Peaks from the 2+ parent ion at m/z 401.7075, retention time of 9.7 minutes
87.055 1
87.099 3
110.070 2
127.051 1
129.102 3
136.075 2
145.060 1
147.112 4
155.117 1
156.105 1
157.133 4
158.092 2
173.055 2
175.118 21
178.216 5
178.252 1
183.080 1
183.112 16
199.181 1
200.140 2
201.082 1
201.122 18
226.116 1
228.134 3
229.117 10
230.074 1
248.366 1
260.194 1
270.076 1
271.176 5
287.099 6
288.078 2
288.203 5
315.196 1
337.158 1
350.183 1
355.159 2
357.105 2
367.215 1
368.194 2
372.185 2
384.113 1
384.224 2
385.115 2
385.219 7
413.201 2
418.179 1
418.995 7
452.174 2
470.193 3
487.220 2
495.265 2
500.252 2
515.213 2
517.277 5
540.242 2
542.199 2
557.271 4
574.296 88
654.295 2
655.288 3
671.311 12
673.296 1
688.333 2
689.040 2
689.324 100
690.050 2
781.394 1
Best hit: LDGDNIR
Reliability: strong, 95%
Bonds covered: 5 of 6 | Neutral mass: 801.400 Da
Annotation:
175.118 y1
288.203 y2
517.277 y4
574.296 y5
689.324 y6
229.117 b2
515.213 b5
158.092 y1-NH3
271.176 y2-NH3
385.219 y3-NH3
500.252 y4-NH3
557.271 y5-NH3
671.311 y6-H2O
201.122 a2
487.220 a5
145.060 int DG-CO
173.055 int DG
200.140 int NI-CO
228.134 int NI
287.099 int GDN
87.055 Imm-N

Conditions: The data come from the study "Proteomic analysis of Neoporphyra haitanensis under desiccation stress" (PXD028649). The material is from Pyropia haitanensis. Freeze-dried thalli lysed in SDT buffer, acetone-precipitated, trypsin-digested, desalted; peptides fractionated and analysed by nano-LC (Easy-nLC 1200, PepMap C18) MS/MS on an Orbitrap Fusion Lumos; label-free quantification. Recorded for this sample: material: thalli; treatment: hydrated (control). Peptides were generated by digestion with trypsin. Setup: Orbitrap Fusion Lumos, HCD.